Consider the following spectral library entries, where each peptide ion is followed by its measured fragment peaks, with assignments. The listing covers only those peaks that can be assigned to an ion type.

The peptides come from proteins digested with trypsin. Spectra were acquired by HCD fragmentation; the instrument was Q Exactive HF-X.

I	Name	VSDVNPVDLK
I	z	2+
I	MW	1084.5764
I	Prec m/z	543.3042
mass/charge, Intensity, label
129.104, 358, y1-H2O
130.088, 64, y1-NH3
147.115, 134, y1
159.115, 219, a2
169.100, 1000, b2-H2O
187.111, 183, b2
260.201, 92, y2
284.129, 81, b3-H2O
302.141, 138, b3
312.159, 70, internal PVD
375.230, 68, y3
426.205, 55, internal DVNP
571.354, 235, y5
685.398, 164, y6
784.465, 78, y7
899.498, 174, y8
986.528, 211, y9
Posterior probability: 0.99

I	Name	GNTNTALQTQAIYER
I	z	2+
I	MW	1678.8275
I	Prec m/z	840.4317
mass/charge, Intensity, label
172.074, 184, b2
175.122, 251, y1
198.090, 64, internal NT-H2O
216.101, 233, internal NT
255.112, 97, b3-H2O
273.123, 157, b3
287.139, 80, y2-NH3
299.138, 58, internal TNT-H2O
304.166, 188, y2
317.150, 76, internal TNT
369.157, 92, b4-H2O
387.169, 56, b4
400.224, 43, internal NTAL
467.232, 700, y3
470.206, 121, b5-H2O
471.194, 95, b5-NH3
488.216, 147, b5
541.243, 177, b6-H2O
542.228, 179, b6-NH3
559.256, 93, b6
580.318, 228, y4
651.355, 305, y5
654.332, 89, b7-H2O
655.316, 183, b7-NH3
672.343, 77, b7
745.897, 71, y13-H2O^2+
779.415, 299, y6
782.384, 48, b8-H2O
831.432, 66, parent-H2O^2+
880.465, 788, y7
990.518, 87, y8-H2O
991.501, 123, y8-NH3
1008.524, 1000, y8
1104.587, 50, y9-NH3
1121.611, 967, y9
1192.649, 662, y10
1275.678, 46, y11-H2O
1293.698, 310, y11
1407.737, 114, y12
Posterior probability: 0.99